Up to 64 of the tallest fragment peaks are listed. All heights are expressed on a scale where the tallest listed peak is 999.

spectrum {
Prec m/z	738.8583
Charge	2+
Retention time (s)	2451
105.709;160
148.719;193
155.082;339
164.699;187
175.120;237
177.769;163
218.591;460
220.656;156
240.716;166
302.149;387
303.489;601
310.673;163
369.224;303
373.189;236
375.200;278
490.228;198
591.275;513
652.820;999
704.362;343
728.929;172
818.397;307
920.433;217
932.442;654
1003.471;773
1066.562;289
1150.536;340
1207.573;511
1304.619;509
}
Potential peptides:
- TAPGFANNLTDAER - 0.99
Modifications: none | Formula: C62H97N19O23 | Theoretical neutral mass: 1475.7005 Da | Precursor error: +1.1 ppm | Explained intensity: 67% | Bond coverage: 11 of 13 | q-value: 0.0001 | Source protein: Drebrin-like protein (Abp1, Q9VU84) | Precursor neutral mass: 1475.702 Da | Order taken from the database: T1-A2, A12-E13
Peak annotations: [(175.120, "y1"), (375.200, "y3"), (490.228, "y4"), (591.275, "y5"), (704.362, "y6"), (818.397, "y7"), (932.442, "y8"), (1003.471, "y9"), (1150.536, "y10"), (1207.573, "y11"), (1304.619, "y12"), (652.820, "y12 2+"), (155.082, "b2-H2O"), (302.149, "internal PGF"), (373.189, "internal APGF")]

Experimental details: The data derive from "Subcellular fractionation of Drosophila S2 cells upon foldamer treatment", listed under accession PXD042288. The sample originates from Drosophila melanogaster. The sample: material: cultured cells; medium: Schneider's Drosophila medium; time: 48 h. Cleavage enzyme: trypsin. Mass spectrometer: Q Exactive HF. Fragmentation method: HCD.